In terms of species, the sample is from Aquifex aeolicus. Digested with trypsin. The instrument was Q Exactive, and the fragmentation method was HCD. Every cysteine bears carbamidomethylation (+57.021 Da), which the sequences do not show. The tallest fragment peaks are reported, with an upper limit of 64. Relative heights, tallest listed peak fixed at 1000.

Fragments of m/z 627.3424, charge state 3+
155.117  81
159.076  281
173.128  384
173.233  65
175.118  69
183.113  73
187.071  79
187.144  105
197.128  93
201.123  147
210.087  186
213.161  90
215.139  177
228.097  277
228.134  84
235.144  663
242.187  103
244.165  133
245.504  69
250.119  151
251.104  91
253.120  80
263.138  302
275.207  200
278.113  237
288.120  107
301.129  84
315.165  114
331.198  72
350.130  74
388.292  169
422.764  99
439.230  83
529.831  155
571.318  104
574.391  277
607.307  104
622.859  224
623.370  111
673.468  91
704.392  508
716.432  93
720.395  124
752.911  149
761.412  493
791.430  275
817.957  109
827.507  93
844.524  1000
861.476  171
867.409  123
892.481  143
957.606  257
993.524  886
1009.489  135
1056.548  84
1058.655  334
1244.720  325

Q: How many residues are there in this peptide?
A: The peptide is 18 residues long.

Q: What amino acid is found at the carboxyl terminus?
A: K, that is, lysine.

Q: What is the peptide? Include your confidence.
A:
1) ASSLNYGETIGNVSVLKK | 0.99

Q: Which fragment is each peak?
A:
y8: 844.524
y13^2+: 704.392
y14^2+: 761.412
int(SL-28): 173.128
y10: 1058.655
y12: 1244.720
b2: 159.076
b3-18: 228.097
y5: 574.391
y9: 957.606
int(NY): 278.113
y12^2+: 622.859
y2: 275.207
int(TI): 215.139
y16^2+: 861.476
y3: 388.292
y10^2+: 529.831
int(NY-28): 250.119
int(SL): 201.123
int(SLN): 315.165
y15^2+: 817.957
int(GET): 288.120
int(TI-28): 187.144
int(LK): 242.187
y8^2+: 422.764
int(TI-18): 197.128
int(VL): 213.161
int(LN): 228.134
int(GE): 187.071
int(SL-18): 183.113

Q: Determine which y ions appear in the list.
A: y2, y3, y5, y8, y9, y10, y12, y13, y14, y15 and y16.

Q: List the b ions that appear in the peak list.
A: b2.